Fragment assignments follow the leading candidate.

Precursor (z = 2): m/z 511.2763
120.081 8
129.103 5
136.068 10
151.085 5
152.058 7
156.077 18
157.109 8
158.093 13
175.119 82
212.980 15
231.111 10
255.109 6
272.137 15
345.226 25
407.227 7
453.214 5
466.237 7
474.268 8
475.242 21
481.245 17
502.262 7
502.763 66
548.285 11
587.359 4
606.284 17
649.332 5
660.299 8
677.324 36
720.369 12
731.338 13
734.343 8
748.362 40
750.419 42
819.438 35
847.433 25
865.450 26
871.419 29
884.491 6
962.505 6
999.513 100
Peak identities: 157.109 y1-H2O, 158.093 y1-NH3, 175.119 y1, 255.109 b2-NH3, 272.137 b2, 345.226 y3, 474.268 y4, 502.763 precursor-NH3++, 548.285 b4, 587.359 y5, 649.332 a5, 660.299 b5-NH3, 677.324 b5, 720.369 a6, 731.338 b6-NH3, 748.362 b6, 750.419 y6, 819.438 a7, 847.433 b7, 865.450 y7
Shortlist:
1. RDYIEAVR - very high, 99%
Molecular formula: C44H72N14O14
Theoretical neutral mass: 1020.5352 Da
Precursor mass error: +2.7 ppm
Explained intensity: 61%
Bond coverage: 7 of 7
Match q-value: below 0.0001
Source protein: LemA hypothetical (lemA, Q57B67)
Location: 157-164
Taxon: Brucella abortus

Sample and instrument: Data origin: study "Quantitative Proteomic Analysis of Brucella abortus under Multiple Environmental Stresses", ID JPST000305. The sample under study is from Brucella abortus. Enzymatic digestion was performed using trypsin. The experiment used Q Exactive as its mass spectrometer.